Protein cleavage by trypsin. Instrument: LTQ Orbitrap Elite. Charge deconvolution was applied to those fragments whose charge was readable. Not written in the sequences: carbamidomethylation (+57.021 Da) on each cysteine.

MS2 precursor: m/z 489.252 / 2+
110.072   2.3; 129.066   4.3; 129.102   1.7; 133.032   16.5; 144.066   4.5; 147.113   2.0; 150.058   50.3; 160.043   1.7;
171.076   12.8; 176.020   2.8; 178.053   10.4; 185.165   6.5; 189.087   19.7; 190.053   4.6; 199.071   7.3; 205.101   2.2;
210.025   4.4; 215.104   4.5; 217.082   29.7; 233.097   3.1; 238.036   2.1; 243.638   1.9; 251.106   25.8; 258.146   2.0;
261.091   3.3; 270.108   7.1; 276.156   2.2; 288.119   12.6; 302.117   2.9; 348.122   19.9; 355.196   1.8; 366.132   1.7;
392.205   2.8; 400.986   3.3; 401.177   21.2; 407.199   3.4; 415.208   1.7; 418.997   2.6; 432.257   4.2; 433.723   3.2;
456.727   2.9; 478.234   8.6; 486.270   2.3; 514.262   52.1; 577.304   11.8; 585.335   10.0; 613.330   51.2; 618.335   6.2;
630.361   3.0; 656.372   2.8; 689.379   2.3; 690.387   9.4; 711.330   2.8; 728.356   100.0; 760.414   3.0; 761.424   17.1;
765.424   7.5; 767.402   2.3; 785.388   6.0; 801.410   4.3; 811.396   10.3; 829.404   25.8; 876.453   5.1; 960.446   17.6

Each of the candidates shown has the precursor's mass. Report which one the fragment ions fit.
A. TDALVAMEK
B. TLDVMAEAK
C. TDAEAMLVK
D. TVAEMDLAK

Candidate A. How many b and y ions match? 10 for A, 2 for B, 6 for C and 3 for D.

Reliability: confident, 99%
Peak annotations: y1 = 147.113; y2 = 276.156; y3 = 407.199; y4 = 478.234; y5 = 577.304; y6 = 690.387; y7 = 761.424; y8 = 876.453; b2 = 217.082; b3 = 288.119; y1-H2O = 129.102; y2-H2O = 258.146; b2-H2O = 199.071; b3-H2O = 270.108; a2 = 189.087